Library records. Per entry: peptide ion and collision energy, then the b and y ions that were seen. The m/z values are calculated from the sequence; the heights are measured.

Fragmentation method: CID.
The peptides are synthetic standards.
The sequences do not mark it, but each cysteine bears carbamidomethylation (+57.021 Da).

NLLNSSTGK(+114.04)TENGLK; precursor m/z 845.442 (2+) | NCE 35
• 260.197  3 <y(2)>
• 317.218  10 <y(3)>
• 341.218  24 <b(3)>
• 431.261  21 <y(4)>
• 452.248  2 <y(7)^2>
• 455.261  16 <b(4)>
• 515.270  2 <b(9)^2>
• 531.283  12 <y(9)^2>
• 542.293  29 <b(5)>
• 560.304  19 <y(5)>
• 574.799  29 <y(10)^2>
• 618.315  13 <y(11)^2>
• 629.325  13 <b(6)>
• 630.315  17 <b(11)^2>
• 661.352  70 <y(6)>
• 675.336  35 <y(12)^2>
• 687.336  9 <b(12)^2>
• 715.847  23 <b(13)^2>
• 730.373  24 <b(7)>
• 731.878  100 <y(13)^2>
• 772.389  23 <b(14)^2>
• 787.394  29 <b(8)>
• 788.420  84 <y(14)^2>
• 903.489  12 <y(7)>
• 960.511  47 <y(8)>
• 1029.532  32 <b(9)>
• 1061.559  29 <y(9)>
• 1130.580  18 <b(10)>
• 1148.591  33 <y(10)>
• 1235.623  75 <y(11)>
• 1259.623  16 <b(11)>
• 1349.666  40 <y(12)>
• 1373.666  7 <b(12)>
• 1430.687  12 <b(13)>
• 1462.750  8 <y(13)>
• 1543.771  10 <b(14)>

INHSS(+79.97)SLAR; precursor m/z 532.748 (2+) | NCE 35
• 175.119  15 <y(1)>
• 226.616  1 <b(4)^2>
• 228.134  6 <b(2)>
• 246.156  8 <y(2)>
• 350.655  2 <y(6)^2>
• 353.631  1 <b(6)^2>
• 359.240  5 <y(3)>
• 365.193  18 <b(3)>
• 410.173  12 <b(7)^2>
• 419.184  100 <y(7)^2>
• 446.272  21 <y(4)>
• 452.225  11 <b(4)>
• 476.206  57 <y(8)^2>
• 613.271  6 <y(5)>
• 619.224  3 <b(5)>
• 700.303  19 <y(6)>
• 706.256  2 <b(6)>
• 819.340  4 <b(7)>
• 837.361  19 <y(7)>
• 890.377  7 <b(8)>

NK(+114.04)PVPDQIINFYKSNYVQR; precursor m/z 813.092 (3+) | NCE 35
• 340.180  5 <y(5)^2>
• 357.188  29 <b(2)>
• 553.309  3 <b(4)>
• 659.831  1 <y(10)^2>
• 679.352  1 <y(5)>
• 690.867  1 <b(11)^2>
• 716.373  1 <y(11)^2>
• 765.389  1 <b(6)>
• 766.384  4 <y(6)>
• 772.399  1 <b(12)^2>
• 836.944  6 <y(13)^2>
• 894.479  2 <y(7)>
• 942.984  20 <y(15)^2>
• 992.518  5 <y(16)^2>
• 1041.044  100 <y(17)^2>
• 1057.542  1 <y(8)>

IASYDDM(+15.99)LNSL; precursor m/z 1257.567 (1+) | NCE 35
• 446.261  3 <y(4)>
• 550.251  3 <b(5)>
• 593.296  14 <y(5)>
• 665.278  3 <b(6)>
• 708.323  7 <y(6)>
• 812.313  20 <b(7)>
• 823.350  10 <y(7)>
• 925.397  43 <b(8)>
• 986.414  20 <y(8)>
• 1039.440  61 <b(9)>
• 1073.446  66 <y(9)>
• 1126.472  100 <b(10)>
• 1144.483  11 <y(10)>

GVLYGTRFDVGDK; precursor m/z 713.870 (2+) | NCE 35
• 262.140  6 <y(2)>
• 270.181  5 <b(3)>
• 319.161  13 <y(3)>
• 418.230  68 <y(4)>
• 433.245  1 <b(4)>
• 469.241  1 <y(8)^2>
• 497.751  4 <y(9)^2>
• 533.257  6 <y(5)>
• 579.283  25 <y(10)^2>
• 583.304  2 <b(11)^2>
• 591.314  2 <b(6)>
• 635.825  40 <y(11)^2>
• 640.817  2 <b(12)^2>
• 680.325  8 <y(6)>
• 685.359  9 <y(12)^2>
• 747.415  7 <b(7)>
• 836.426  4 <y(7)>
• 894.483  4 <b(8)>
• 937.474  6 <y(8)>
• 994.495  24 <y(9)>
• 1009.510  100 <b(9)>
• 1108.579  16 <b(10)>
• 1157.559  15 <y(10)>
• 1165.600  7 <b(11)>
• 1270.643  4 <y(11)>
• 1280.627  23 <b(12)>

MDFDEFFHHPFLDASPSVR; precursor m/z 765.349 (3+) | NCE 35
• 247.075  12 <b(2)>
• 394.143  8 <b(3)>
• 422.730  6 <y(8)^2>
• 458.272  27 <y(4)>
• 509.170  12 <b(4)>
• 544.790  40 <y(10)^2>
• 545.304  73 <y(5)>
• 603.737  29 <b(9)^2>
• 613.320  25 <y(11)^2>
• 616.341  69 <y(6)>
• 638.213  8 <b(5)>
• 652.264  8 <b(10)^2>
• 681.849  40 <y(12)^2>
• 725.798  54 <b(11)^2>
• 731.368  69 <y(7)>
• 755.383  33 <y(13)^2>
• 782.340  12 <b(12)^2>
• 785.281  8 <b(6)>
• 828.918  79 <y(14)^2>
• 839.853  63 <b(13)^2>
• 844.452  71 <y(8)>
• 875.372  27 <b(14)^2>
• 893.439  71 <y(15)^2>
• 918.888  19 <b(15)^2>
• 932.349  6 <b(7)>
• 950.952  81 <y(16)^2>
• 967.414  2 <b(16)^2>
• 991.521  17 <y(9)>
• 1010.930  4 <b(17)^2>
• 1024.487  100 <y(17)^2>
• 1060.465  6 <b(18)^2>
• 1069.408  15 <b(8)>
• 1082.000  67 <y(18)^2>
• 1088.573  63 <y(10)>
• 1206.467  56 <b(9)>
• 1225.632  10 <y(11)>

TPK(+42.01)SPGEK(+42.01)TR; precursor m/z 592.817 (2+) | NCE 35
• 199.108  2 <b(2)>
• 276.167  2 <y(2)>
• 365.198  8 <y(6)^2>
• 369.213  14 <b(3)>
• 370.185  2 <b(7)^2>
• 446.272  7 <y(3)>
• 456.245  26 <b(4)>
• 493.767  22 <y(8)^2>
• 542.293  55 <y(9)^2>
• 553.298  2 <b(5)>
• 575.315  7 <y(4)>
• 632.336  5 <y(5)>
• 729.389  100 <y(6)>
• 739.362  2 <b(7)>
• 816.421  64 <y(7)>
• 909.468  1 <b(8)>
• 986.527  13 <y(8)>
• 1010.515  1 <b(9)>

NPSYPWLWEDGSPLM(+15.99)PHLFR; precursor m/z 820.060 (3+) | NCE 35
• 322.187  1 <y(2)>
• 335.195  1 <y(5)^2>
• 408.713  2 <y(6)^2>
• 435.271  2 <y(3)>
• 462.198  3 <b(4)>
• 513.781  8 <y(8)^2>
• 557.297  3 <y(9)^2>
• 559.251  1 <b(5)>
• 572.330  2 <y(4)>
• 585.808  5 <y(10)^2>
• 643.322  3 <y(11)^2>
• 669.383  15 <y(5)>
• 707.843  8 <y(12)^2>
• 745.330  4 <b(6)>
• 800.882  18 <y(13)^2>
• 857.424  6 <y(14)^2>
• 858.414  5 <b(7)>
• 929.503  4 <y(7)>
• 950.464  4 <y(15)^2>
• 998.991  100 <y(16)^2>
• 1012.454  2 <b(17)^2>
• 1026.555  12 <y(8)>
• 1044.494  3 <b(8)>
• 1068.996  2 <b(18)^2>
• 1080.522  25 <y(17)^2>
• 1124.038  5 <y(18)^2>
• 1142.530  3 <b(19)^2>
• 1170.609  4 <y(10)>
• 1172.565  2 <y(19)^2>
• 1173.536  3 <b(9)>
• 1285.636  2 <y(11)>
• 1288.563  2 <b(10)>
• 1414.678  2 <y(12)>
• 1432.617  3 <b(12)>

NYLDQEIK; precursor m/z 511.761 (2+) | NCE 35
• 147.113  1 <y(1)>
• 260.197  4 <y(2)>
• 278.114  28 <b(2)>
• 373.208  2 <y(6)^2>
• 389.239  2 <y(3)>
• 391.198  19 <b(3)>
• 454.740  12 <y(7)^2>
• 517.298  2 <y(4)>
• 632.325  33 <y(5)>
• 634.283  1 <b(5)>
• 745.409  100 <y(6)>
• 763.326  4 <b(6)>
• 876.410  4 <b(7)>
• 908.472  2 <y(7)>

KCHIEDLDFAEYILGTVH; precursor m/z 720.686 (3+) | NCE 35
• 356.193  5 <y(3)>
• 413.214  26 <y(4)>
• 448.718  1 <b(7)^2>
• 506.232  4 <b(8)^2>
• 526.298  18 <y(5)>
• 579.766  6 <b(9)^2>
• 615.285  19 <b(10)^2>
• 639.382  12 <y(6)>
• 679.806  31 <b(11)^2>
• 761.338  33 <b(12)^2>
• 802.446  13 <y(7)>
• 817.880  54 <b(13)^2>
• 874.422  100 <b(14)^2>
• 902.932  26 <b(15)^2>
• 931.488  9 <y(8)>
• 953.456  4 <b(16)^2>
• 1002.525  6 <y(9)>
• 1011.456  2 <b(8)>
• 1149.594  1 <y(10)>
• 1229.562  1 <b(10)>

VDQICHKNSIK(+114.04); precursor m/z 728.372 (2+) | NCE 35
• 261.156  94 <y(1)>
• 343.161  25 <b(3)>
• 374.240  23 <y(2)>
• 441.219  2 <b(7)^2>
• 456.245  7 <b(4)>
• 461.272  15 <y(3)>
• 498.240  1 <b(8)^2>
• 500.753  14 <y(7)^2>
• 541.756  2 <b(9)^2>
• 557.295  12 <y(8)^2>
• 575.315  15 <y(4)>
• 598.298  36 <b(10)^2>
• 616.276  4 <b(5)>
• 621.325  100 <y(9)^2>
• 678.838  58 <y(10)^2>
• 703.410  66 <y(5)>
• 753.335  25 <b(6)>
• 840.469  55 <y(6)>
• 881.430  33 <b(7)>
• 995.473  19 <b(8)>
• 1000.499  62 <y(7)>
• 1082.505  30 <b(9)>
• 1113.583  13 <y(8)>
• 1195.589  91 <b(10)>
• 1356.669  1 <y(10)>

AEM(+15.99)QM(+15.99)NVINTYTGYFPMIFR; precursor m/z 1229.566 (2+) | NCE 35
• 435.271  4 <y(3)>
• 476.181  1 <b(4)>
• 566.312  2 <y(4)>
• 623.216  4 <b(5)>
• 663.365  100 <y(5)>
• 737.259  4 <b(6)>
• 755.363  4 <y(12)^2>
• 810.433  98 <y(6)>
• 811.905  33 <y(13)^2>
• 836.328  20 <b(7)>
• 861.440  3 <y(14)^2>
• 918.461  2 <y(15)^2>
• 949.412  22 <b(8)>
• 973.496  14 <y(7)>
• 991.979  2 <y(16)^2>
• 1030.518  45 <y(8)>
• 1056.008  4 <y(17)^2>
• 1063.455  14 <b(9)>
• 1129.526  12 <y(18)^2>
• 1131.566  47 <y(9)>
• 1164.502  17 <b(10)>
• 1194.047  5 <y(19)^2>
• 1294.629  32 <y(10)>
• 1327.566  12 <b(11)>
• 1395.677  28 <y(11)>
• 1428.613  9 <b(12)>
• 1485.635  4 <b(13)>
• 1509.719  69 <y(12)>
• 1622.804  42 <y(13)>
• 1648.698  24 <b(14)>
• 1721.872  6 <y(14)>
• 1795.767  29 <b(15)>
• 1835.915  6 <y(15)>
• 1982.950  2 <y(16)>

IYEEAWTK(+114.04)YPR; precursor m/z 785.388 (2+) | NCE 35
• 272.172  24 <y(2)>
• 277.155  9 <b(2)>
• 406.197  6 <b(3)>
• 435.235  61 <y(3)>
• 482.754  4 <y(6)^2>
• 518.272  3 <y(7)^2>
• 535.240  10 <b(4)>
• 582.793  7 <y(8)^2>
• 606.277  18 <b(5)>
• 647.315  24 <y(9)^2>
• 677.373  54 <y(4)>
• 698.333  1 <b(10)^2>
• 728.846  50 <y(10)^2>
• 778.421  78 <y(5)>
• 792.356  8 <b(6)>
• 893.404  13 <b(7)>
• 964.500  100 <y(6)>
• 1035.537  43 <y(7)>
• 1135.542  37 <b(8)>
• 1164.580  26 <y(8)>
• 1293.622  15 <y(9)>
• 1298.605  30 <b(9)>
• 1395.658  2 <b(10)>